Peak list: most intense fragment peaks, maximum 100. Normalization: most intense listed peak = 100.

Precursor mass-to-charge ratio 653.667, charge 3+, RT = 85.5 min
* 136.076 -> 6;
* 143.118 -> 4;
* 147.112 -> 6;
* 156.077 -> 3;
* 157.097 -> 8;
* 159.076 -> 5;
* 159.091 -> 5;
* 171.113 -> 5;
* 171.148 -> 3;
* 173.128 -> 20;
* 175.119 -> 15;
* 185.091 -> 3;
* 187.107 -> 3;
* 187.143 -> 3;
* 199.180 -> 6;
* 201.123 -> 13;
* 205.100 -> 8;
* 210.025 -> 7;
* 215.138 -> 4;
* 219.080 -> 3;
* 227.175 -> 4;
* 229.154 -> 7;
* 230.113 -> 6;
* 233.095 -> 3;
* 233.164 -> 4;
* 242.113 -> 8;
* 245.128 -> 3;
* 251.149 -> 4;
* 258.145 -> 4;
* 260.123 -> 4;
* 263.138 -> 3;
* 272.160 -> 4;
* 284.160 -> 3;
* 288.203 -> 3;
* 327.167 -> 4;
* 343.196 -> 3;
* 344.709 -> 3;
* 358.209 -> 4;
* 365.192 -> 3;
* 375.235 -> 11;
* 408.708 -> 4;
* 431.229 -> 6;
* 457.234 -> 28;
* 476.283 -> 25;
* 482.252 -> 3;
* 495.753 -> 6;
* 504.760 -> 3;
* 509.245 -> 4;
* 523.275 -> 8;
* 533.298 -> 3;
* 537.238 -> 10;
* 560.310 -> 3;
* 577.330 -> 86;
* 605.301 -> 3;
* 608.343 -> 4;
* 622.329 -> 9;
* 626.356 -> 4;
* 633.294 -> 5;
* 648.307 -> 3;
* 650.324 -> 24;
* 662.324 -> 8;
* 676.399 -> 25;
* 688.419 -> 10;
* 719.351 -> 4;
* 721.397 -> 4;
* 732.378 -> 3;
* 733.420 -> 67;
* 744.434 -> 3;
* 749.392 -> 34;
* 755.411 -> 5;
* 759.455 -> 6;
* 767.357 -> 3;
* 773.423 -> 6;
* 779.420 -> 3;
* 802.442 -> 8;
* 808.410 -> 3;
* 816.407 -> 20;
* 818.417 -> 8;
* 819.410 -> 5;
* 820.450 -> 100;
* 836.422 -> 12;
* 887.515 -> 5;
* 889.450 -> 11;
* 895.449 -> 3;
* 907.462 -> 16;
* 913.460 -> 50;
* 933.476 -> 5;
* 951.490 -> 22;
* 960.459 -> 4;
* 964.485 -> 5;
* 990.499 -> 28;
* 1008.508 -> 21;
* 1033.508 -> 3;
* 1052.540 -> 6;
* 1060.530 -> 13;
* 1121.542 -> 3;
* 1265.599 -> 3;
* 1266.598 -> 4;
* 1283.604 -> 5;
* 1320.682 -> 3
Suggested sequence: GDLNHLVSATMSGVTTSLR (very high)
Molecular formula: C81H139N25O29S; Calculated mass: 1957.9891 Da; Share of listed intensity explained: 67%; Observed mass: 1957.979 Da; Stretches of unproven order: G1-H5
Peak annotations: {"GV internal": 157.10, "SA internal": 159.08, "VT-CO internal": 173.13, "y(1)": 175.12, "VS internal": 187.11, "VT internal": 201.12, "TM-CO internal": 205.10, "MS internal": 219.08, "TM internal": 233.10, "SAT-H2O internal": 242.11, "HL internal": 251.15, "a(3)": 258.15, "SAT internal": 260.12, "y(2)": 288.20, "y(3)-NH3": 358.21, "LNH internal": 365.19, "y(3)": 375.24, "y(4)": 476.28, "b(10)-H2O++": 495.75, "b(10)++": 504.76, "a(5)": 509.25, "b(5)": 537.24, "y(5)": 577.33, "a(6)": 622.33, "b(6)-NH3": 633.29, "b(6)": 650.32, "y(6)": 676.40, "a(7)": 721.40, "y(7)": 733.42, "b(7)": 749.39, "y(8)-H2O": 802.44, "b(8)-H2O": 818.42, "y(8)": 820.45, "b(8)": 836.42, "b(9)-H2O": 889.45, "b(9)": 907.46, "y(9)-H2O": 933.48, "y(9)": 951.49, "b(10)-H2O": 990.50, "b(10)": 1008.51, "y(10)": 1052.54, "b(11)-H2O": 1121.54, "b(13)-H2O": 1265.60, "b(13)-H2O isotope": 1266.60, "b(13)": 1283.60}

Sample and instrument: Species of origin: Homo sapiens. Conditions of this sample: material: lung tissue; clinical group: adjacent non-malignant lung tissue; method: nanoLC-MS/MS, Q Exactive Plus, data-dependent, label-free. The data were collected using HCD fragmentation.